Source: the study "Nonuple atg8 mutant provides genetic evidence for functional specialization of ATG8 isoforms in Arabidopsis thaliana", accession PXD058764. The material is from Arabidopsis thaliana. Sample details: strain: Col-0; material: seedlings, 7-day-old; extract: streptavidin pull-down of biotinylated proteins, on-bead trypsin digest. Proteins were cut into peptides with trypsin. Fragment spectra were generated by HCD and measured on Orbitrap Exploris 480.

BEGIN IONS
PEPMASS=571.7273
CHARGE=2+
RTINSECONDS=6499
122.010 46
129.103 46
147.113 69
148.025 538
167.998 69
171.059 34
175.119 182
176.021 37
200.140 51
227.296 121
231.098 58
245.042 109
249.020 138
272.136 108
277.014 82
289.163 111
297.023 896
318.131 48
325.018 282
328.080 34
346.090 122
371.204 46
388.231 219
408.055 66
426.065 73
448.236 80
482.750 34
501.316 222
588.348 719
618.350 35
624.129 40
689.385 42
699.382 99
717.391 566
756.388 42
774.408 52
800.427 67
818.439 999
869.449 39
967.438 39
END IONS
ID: [Delta:H(2)C(2)]-C[Methylthio]C[Methylthio]TESLVNR, 0.90
Monoisotopic mass: 1141.4388 Da | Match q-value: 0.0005 | Order not fixed by the main ion series: none
Interpreted peaks: 148.025 [a1], 175.119 [y1], 176.021 [b1], 231.098 [internal-TE], 272.136 [y2-NH3], 289.163 [y2], 297.023 [a2], 318.131 [internal-TES], 325.018 [b2], 371.204 [y3-NH3], 388.231 [y3], 408.055 [b3-H2O], 426.065 [b3], 501.316 [y4], 588.348 [y5], 624.129 [b5-H2O], 699.382 [y6-H2O], 717.391 [y6], 800.427 [y7-H2O], 818.439 [y7], 967.438 [y8]